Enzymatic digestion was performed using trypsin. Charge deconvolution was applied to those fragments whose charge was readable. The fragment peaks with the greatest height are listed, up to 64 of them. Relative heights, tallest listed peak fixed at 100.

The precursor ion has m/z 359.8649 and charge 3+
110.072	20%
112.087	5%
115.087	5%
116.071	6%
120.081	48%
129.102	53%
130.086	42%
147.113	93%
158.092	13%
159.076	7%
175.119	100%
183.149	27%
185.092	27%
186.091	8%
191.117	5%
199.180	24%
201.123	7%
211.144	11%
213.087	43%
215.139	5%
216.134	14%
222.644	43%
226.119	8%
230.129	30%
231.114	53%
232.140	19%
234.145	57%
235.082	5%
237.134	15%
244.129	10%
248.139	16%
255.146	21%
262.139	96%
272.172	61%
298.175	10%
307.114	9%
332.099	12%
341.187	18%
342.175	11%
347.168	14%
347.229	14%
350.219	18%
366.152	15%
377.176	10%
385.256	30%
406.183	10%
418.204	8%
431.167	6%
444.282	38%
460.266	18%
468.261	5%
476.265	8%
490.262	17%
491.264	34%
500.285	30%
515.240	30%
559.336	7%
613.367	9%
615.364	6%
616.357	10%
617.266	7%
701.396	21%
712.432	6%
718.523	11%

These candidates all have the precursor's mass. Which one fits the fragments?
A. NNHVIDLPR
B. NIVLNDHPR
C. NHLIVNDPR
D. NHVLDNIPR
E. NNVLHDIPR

A, sequence NNHVIDLPR.

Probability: 99%
Fragment matches:
  175.119 y1+
  272.172 y2+
  385.256 y3+
  500.285 y4+
  613.367 y5+
  712.432 y6+
  366.152 b3+
  347.168 b6++
  158.092 y1-NH3+
  255.146 y2-NH3+
  350.219 internal HVI
  110.072 H immonium
  112.087 R-NH3 immonium